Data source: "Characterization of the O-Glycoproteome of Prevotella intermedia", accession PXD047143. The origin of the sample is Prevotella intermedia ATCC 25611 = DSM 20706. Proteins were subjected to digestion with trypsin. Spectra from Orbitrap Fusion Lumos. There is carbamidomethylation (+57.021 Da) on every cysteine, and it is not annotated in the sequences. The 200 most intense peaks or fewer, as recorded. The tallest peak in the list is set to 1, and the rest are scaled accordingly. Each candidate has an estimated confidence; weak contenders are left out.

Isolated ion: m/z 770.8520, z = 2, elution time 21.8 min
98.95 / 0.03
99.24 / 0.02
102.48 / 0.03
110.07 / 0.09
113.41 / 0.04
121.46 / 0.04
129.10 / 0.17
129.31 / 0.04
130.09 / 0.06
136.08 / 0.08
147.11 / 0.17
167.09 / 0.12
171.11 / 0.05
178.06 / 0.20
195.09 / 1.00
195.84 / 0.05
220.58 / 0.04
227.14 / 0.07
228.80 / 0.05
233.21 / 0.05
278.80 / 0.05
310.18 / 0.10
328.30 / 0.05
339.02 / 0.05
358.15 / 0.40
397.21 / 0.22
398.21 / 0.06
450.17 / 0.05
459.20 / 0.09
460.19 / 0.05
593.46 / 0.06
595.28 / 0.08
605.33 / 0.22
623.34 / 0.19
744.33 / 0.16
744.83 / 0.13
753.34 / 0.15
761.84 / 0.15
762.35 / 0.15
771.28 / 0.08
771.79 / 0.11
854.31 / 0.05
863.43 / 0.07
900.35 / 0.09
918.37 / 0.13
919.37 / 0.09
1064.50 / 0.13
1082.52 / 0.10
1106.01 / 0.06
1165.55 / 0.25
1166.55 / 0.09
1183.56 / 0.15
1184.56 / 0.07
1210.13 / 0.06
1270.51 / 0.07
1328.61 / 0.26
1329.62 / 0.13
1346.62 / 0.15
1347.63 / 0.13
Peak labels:
| m/z | ion |
|---|---|
| 110.07 | Imm-H |
| 129.10 | y1-18 |
| 130.09 | y1-17 |
| 136.08 | Imm-Y |
| 147.11 | y1 |
| 167.09 | a2 |
| 195.09 | b2 |
| 227.14 | int(P[Oxidation]L) |
| 310.18 | y2 |
| 358.15 | b3 |
| 397.21 | y3 |
| 398.21 | y3+i |
| 459.20 | b4 |
| 605.33 | y5-18 |
| 623.34 | y5 |
| 761.84 | prec-18(2+) |
| 762.35 | prec-18(2+)+i |
| 863.43 | y8-18 |
| 900.35 | b9-18 |
| 918.37 | b9 |
| 919.37 | b9+i |
| 1064.50 | y10-18 |
| 1082.52 | y10 |
| 1165.55 | y11-18 |
| 1166.55 | y11-18+i |
| 1183.56 | y11 |
| 1184.56 | y11+i |
| 1328.61 | y12-18 |
| 1329.62 | y12-18+i |
| 1346.62 | y12 |
| 1347.63 | y12+i |
Best candidate: GHYTNSGSNP[Oxidation]LSYK 0.75